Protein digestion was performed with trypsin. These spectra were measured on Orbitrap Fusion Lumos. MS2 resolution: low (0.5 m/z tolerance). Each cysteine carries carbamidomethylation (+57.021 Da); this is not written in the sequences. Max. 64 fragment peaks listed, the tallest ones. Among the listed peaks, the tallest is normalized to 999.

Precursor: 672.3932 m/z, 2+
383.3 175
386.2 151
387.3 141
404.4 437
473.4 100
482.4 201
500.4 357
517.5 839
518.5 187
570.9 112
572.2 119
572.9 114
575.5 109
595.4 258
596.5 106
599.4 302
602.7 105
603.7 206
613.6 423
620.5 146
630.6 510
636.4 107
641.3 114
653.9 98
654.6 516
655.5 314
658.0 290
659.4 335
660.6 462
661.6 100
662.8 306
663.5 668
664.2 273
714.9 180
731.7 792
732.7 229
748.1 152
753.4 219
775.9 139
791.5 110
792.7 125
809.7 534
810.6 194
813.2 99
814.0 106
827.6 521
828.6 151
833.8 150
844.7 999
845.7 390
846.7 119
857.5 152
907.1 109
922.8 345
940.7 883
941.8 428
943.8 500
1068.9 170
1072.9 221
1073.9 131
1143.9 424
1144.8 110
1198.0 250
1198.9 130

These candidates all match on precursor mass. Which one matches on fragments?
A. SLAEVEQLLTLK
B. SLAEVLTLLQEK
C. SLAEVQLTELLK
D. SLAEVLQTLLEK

B. Ion matches (b and y): 7 for A, 16 for B, 8 for C and 11 for D.

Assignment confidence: near certain, 99%
Interpreted peaks:
404.4,y3
517.5,y4
630.6,y5
731.7,y6
844.7,y7
943.8,y8
1072.9,y9
1143.9,y10
500.4,b5
613.6,b6
827.6,b8
940.7,b9
1068.9,b10
383.3,b4-H2O
482.4,b5-H2O
809.7,b8-H2O
663.5,precursor-H2O 2+
518.5,y4 iso1
732.7,y6 iso1
810.6,b8-H2O iso1
828.6,b8 iso1
845.7,y7 iso1
941.8,b9 iso1
1073.9,y9 iso1
1144.8,y10 iso1